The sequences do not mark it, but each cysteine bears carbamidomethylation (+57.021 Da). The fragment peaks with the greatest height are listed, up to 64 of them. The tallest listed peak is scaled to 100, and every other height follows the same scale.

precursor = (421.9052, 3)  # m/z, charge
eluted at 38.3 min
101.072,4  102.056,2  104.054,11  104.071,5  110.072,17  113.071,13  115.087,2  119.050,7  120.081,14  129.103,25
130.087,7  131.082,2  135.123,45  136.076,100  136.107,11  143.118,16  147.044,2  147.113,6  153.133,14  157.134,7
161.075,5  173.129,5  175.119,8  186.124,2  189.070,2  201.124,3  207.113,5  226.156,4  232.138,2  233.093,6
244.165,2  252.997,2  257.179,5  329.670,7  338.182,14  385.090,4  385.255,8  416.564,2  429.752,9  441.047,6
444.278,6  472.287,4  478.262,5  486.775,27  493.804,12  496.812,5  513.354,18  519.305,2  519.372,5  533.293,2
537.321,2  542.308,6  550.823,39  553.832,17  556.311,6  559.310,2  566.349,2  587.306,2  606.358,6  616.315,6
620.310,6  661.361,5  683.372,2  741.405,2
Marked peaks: 136.08 -> immonium Y | 550.82 -> y(9)^2 | 129.10 -> y(1)-H2O | 513.35 -> y(4) | 493.80 -> y(8)^2 | 104.05 -> immonium M | 130.09 -> y(1)-NH3 | 147.11 -> y(1) | 620.31 -> b(5) | 542.31 -> y(9)-NH3^2 | 257.18 -> y(4)^2 | 559.31 -> b(9)^2 | 533.29 -> b(4)
Sequences that fit:
1. YNVRSMPIRK, probability 99%
Formula: C55H94N18O14S
Matched intensity: 40%
Bond coverage: 6 of 9
Precursor neutral mass: 1262.694 Da

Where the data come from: Sample species: Homo sapiens. Proteomic profiling of the brain-metastatic breast cancer cell line 231-BR, looking for biomarkers and therapeutic targets of brain metastasis. The runs appear to be fractions or samples (S1-S4) with replicate injections. The digest was prepared with trypsin. How were the ions fragmented? By HCD.